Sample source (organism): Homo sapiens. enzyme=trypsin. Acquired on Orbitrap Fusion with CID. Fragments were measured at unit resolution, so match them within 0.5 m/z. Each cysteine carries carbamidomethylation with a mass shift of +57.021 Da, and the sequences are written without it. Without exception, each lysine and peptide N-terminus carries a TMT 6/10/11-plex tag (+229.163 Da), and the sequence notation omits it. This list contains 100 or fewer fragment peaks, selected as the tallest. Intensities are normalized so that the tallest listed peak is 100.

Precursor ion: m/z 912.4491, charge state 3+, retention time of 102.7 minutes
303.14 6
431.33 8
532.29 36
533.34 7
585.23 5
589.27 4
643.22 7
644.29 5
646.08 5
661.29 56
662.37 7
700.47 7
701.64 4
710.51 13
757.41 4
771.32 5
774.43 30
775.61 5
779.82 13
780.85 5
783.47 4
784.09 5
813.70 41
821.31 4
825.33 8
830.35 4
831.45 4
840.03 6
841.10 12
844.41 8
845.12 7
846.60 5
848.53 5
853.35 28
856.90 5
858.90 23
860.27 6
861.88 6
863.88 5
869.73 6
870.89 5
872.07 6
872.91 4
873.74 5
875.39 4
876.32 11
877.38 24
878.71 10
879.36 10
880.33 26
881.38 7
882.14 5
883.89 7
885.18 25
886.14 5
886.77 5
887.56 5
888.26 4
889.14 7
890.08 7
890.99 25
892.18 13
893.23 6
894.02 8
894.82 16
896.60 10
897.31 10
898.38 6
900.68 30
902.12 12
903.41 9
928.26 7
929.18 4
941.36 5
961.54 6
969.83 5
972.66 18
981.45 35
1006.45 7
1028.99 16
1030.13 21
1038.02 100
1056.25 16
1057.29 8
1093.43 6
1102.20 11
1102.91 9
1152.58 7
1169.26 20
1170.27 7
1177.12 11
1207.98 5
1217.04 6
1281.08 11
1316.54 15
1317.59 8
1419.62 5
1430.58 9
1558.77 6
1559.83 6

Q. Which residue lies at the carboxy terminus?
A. The residue is arginine (R).

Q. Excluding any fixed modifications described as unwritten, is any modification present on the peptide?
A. Reportable modification: yes; oxidation on M9 and oxidation on M12.

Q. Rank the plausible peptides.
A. INNEIDQLM[Oxidation]NQM[Oxidation]QQIETQQR, near certain, 99%

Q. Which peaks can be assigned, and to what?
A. {"1038.02": "b(15)++", "661.29": "y(5)", "532.29": "y(4)", "981.45": "b(14)++", "774.43": "y(6)", "853.35": "b(12)++", "1028.99": "b(15)-H2O++", "1056.25": "b(7)", "1316.54": "b(9)", "779.82": "b(11)++", "710.51": "y(11)++", "902.12": "y(7)", "1281.08": "b(19)++", "1102.91": "b(16)++", "1430.58": "b(10)", "1317.59": "b(9) 13C", "1057.29": "b(7) 13C", "928.26": "b(6)", "533.34": "y(4) 13C", "662.37": "y(5) 13C", "643.22": "y(5)-H2O", "1558.77": "b(11)", "1217.04": "b(18)++", "1559.83": "b(11) 13C", "303.14": "y(2)", "775.61": "y(6) 13C", "1419.62": "y(11)", "929.18": "b(6) 13C"}

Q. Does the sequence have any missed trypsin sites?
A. No site was missed.